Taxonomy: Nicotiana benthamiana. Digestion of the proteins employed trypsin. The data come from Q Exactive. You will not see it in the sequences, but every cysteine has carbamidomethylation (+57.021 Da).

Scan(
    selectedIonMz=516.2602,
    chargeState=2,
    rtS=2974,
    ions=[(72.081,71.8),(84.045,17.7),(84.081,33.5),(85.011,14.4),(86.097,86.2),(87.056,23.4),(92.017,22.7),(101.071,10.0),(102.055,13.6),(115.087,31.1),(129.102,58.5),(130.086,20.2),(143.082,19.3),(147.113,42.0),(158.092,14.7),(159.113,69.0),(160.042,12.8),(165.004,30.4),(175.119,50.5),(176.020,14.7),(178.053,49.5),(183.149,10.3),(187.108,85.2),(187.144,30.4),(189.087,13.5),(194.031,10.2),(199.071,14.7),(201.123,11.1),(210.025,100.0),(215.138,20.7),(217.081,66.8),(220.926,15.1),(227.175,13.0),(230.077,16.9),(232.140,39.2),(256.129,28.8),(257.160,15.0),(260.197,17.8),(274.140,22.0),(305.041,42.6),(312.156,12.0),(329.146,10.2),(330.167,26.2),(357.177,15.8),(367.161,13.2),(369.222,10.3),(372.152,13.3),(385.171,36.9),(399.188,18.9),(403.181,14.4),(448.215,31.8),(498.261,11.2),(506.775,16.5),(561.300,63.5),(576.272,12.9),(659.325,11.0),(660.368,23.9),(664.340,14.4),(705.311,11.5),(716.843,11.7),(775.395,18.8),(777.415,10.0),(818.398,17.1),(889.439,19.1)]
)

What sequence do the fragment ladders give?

The uncharged mass of the precursor at m/z 516.2602 (2+) is 1030.506 Da.

The y ladder begins at 19.018 (water plus a proton) and is read from the C-terminus:
y1 175.119: +156.101 = R
y2 232.140: +57.021 = G
y4 448.215: +216.075 = a gap (could be D + T, or E + S, in either order)
y5 561.300: +113.085 = L/I
y6 660.368: +99.068 = V
y7 775.395: +115.027 = D
y8 889.439: +114.044 = N
From the last y ion to the intact peptide (MH+): 142.07 = maybe A + A

b ions, from the N-terminus, starting at a proton (1.007):
b2 143.082: +142.075 = maybe A + A
b4 372.152: +229.070 = a gap (could be D + N, in either order)

Reading, N- to C-terminus: [142.075 Da]NDVL[216.075 Da]GR (unresolved stretches are given as masses). I and L are not distinguished.

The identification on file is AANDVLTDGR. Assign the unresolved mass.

AA weighs 142.074, for the gap of 142.075.
TD weighs 216.075, for the gap of 216.075.
Peptide mass: 1030.504 Da (calculated).

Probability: 99%
Peaks accounted for:
86.10 imm(L/I)
72.08 imm(V)
561.30 y5
175.12 y1
232.14 y2
448.22 y4
115.09 a2
330.17 int(LTD)
660.37 y6
87.06 imm(N)
143.08 b2
889.44 y8
775.40 y7
158.09 y1-NH3
372.15 b4
312.16 int(LTD-H2O)
329.15 int(NDV)